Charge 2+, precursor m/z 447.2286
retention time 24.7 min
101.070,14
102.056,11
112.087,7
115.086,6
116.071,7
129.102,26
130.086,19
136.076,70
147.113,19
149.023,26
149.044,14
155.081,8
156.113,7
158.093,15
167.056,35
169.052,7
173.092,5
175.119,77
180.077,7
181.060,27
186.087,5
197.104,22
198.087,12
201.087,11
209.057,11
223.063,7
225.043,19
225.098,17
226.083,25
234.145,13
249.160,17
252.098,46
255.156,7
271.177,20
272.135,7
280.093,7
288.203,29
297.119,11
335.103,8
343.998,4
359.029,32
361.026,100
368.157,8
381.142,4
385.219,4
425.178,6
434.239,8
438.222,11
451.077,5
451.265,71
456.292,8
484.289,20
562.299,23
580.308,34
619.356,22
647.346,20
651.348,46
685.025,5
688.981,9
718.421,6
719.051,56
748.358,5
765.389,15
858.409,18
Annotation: y1 175.12, y2 288.20, y3 451.27, y4 580.31, y5 651.35, y6 765.39, y1-NH3 158.09, y2-NH3 271.18, y3-NH3 434.24, y4-H2O 562.30, y6-NH3 748.36, b2-H2O 225.10, b2-NH3 226.08, b3-NH3 297.12, b4-H2O 425.18, a1 101.07, prec-H2O 2+ 438.22, internal-AE-CO 173.09, internal-NA 186.09, internal-AE 201.09, imm. E 102.06, imm. R-NH3 112.09, imm. Y 136.08
Candidate peptides:
#1 QNAEYLR | 99%
PTMs: none
Chemical formula: C38H60N12O13
Calculated mass: 892.4403 Da
Precursor error: +2.6 ppm
Matched intensity: 43%
Bonds covered: 6 of 6
Protein: Lipoprotein (FUT82_07175, A0A0B7GTN9)
Residues whose order the peaks leave open: none

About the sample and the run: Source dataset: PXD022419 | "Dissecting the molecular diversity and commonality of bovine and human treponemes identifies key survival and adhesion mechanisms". Sample conditions: material: cell pellet. The digestion used trypsin. Which instrument? Q Exactive.